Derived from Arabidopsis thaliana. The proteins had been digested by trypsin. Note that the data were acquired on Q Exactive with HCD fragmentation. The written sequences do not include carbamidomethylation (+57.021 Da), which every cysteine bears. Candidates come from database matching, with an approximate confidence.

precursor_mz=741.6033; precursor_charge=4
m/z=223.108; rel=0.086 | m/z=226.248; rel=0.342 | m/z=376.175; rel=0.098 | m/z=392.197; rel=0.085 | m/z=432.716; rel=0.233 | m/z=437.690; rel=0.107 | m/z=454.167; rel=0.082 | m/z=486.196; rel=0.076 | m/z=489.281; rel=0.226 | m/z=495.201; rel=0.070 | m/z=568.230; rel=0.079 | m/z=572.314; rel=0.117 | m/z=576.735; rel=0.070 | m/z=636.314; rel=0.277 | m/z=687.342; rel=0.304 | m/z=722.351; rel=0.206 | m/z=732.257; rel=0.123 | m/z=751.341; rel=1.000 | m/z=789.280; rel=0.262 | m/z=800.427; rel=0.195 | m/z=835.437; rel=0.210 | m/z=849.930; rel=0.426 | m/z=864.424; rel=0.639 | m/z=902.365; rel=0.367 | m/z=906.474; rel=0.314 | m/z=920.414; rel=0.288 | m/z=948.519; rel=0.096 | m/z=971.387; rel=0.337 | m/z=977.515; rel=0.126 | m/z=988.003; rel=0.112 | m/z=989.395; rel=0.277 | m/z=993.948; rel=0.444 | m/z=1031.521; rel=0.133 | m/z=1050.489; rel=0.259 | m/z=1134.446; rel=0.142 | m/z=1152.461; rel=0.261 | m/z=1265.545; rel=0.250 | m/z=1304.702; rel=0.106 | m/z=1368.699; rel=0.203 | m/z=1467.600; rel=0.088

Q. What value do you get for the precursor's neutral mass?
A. In daltons, 2962.384, from (m/z − 1.00728) × 4.

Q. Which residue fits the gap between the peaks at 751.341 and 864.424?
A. The two peaks differ by 113.083; this matches leucine or isoleucine (L/I), residue mass 113.084.

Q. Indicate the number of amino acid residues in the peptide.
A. 26 residues in total.

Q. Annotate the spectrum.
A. {"751.341": "y6", "864.424": "y7", "993.948": "b18²⁺", "849.930": "y14²⁺", "902.365": "b9", "971.387": "b10-H2O", "906.474": "y15²⁺", "687.342": "y6-CH4SO", "920.414": "b17²⁺", "989.395": "b10", "636.314": "y5", "789.280": "b8", "1152.461": "b11", "1050.489": "b19²⁺", "1265.545": "b12", "432.716": "y7²⁺", "489.281": "y4", "1368.699": "y11", "800.427": "y7-CH4SO", "1134.446": "b11-H2O", "1031.521": "y17²⁺", "977.515": "y8", "732.257": "b7", "572.314": "y5-CH4SO", "988.003": "y16²⁺", "1304.702": "y11-CH4SO", "376.175": "y6²⁺", "1467.600": "b14", "392.197": "internal PFF", "454.167": "b5", "486.196": "b10-H2O²⁺", "495.201": "b10²⁺", "576.735": "b11²⁺"}

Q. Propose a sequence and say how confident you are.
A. SGGHDYDGLSYISDKPFFILDM[+15.9949]SNIR (very high, 99%)

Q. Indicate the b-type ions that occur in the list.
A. b5, b7, b8, b9, b10, b11, b12, b14, b17, b18 and b19.